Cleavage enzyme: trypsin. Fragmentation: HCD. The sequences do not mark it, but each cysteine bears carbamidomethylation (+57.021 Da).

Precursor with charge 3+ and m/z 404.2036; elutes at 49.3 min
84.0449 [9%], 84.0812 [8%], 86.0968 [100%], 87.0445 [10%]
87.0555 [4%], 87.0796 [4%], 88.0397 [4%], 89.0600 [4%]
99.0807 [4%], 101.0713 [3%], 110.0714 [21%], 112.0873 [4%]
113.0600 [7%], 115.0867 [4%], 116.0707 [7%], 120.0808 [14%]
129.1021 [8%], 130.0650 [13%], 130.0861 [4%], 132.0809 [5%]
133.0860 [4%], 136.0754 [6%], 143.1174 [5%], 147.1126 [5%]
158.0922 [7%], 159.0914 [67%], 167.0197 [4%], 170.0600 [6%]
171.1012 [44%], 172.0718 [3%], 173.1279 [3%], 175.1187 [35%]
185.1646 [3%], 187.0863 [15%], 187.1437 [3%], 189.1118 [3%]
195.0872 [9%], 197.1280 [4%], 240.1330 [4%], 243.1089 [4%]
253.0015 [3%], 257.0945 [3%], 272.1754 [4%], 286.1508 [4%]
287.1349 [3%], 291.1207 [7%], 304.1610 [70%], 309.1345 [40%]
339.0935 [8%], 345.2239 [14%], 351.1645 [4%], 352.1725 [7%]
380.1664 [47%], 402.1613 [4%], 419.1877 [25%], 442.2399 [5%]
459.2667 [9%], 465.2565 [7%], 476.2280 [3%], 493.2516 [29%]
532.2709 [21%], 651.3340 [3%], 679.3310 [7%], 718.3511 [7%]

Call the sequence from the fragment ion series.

The precursor at m/z 404.2036 with charge 3+ has a neutral mass of 1209.589 Da.

y series, C-terminal residue first, counted from water plus a proton (19.018):
y1 175.1187: +156.1009 = R
y2 304.1610: +129.0423 = E
y3 419.1877: +115.0267 = possibly D
y4 532.2709: +113.0832 = L/I
y5 718.3511: +186.0802 = W
Difference between MH+ and the last y ion: 492.25 = residues not identified by this step

Here is the b series, read from the N-terminus and starting from a proton (1.007):
b2 195.0872: +194.0799 = a gap that may be G + H (this step gives no order)
b4 380.1664: +185.0792 = a gap that may be A + N, or G + Q (this step gives no order)
b5 493.2516: +113.0852 = L/I
b6 679.3310: +186.0794 = W

These steps get as far as [194.0799 Da][185.0792 Da]LWL[115.0267 Da]ER, leaving the gaps open. Each L may be isoleucine.

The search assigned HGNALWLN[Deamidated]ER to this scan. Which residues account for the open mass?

194.0799 = HG (calculated 194.080)
185.0792 = NA (calculated 185.080)
115.0267 = N[Deamidated] (calculated 115.027)
The whole peptide comes to 1209.589 Da, against 1209.589 measured.

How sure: confident, 99%
Interpreted peaks:
84.0449: Imm-E-H2O
86.0968: Imm-L/I
87.0555: Imm-N
110.0714: Imm-H
112.0873: Imm-R-NH3
158.0922: y1-NH3
159.0914: Imm-W
172.0718: int(GN)
175.1187: y1
195.0872: b2
243.1089: int(GNA)
286.1508: y2-H2O
287.1349: y2-NH3
291.1207: b3-H2O
304.1610: y2
351.1645: y5-NH3^2+
352.1725: a4
380.1664: b4
402.1613: y3-NH3
419.1877: y3
465.2565: a5
476.2280: b5-NH3
493.2516: b5
532.2709: y4
651.3340: a6
679.3310: b6
718.3511: y5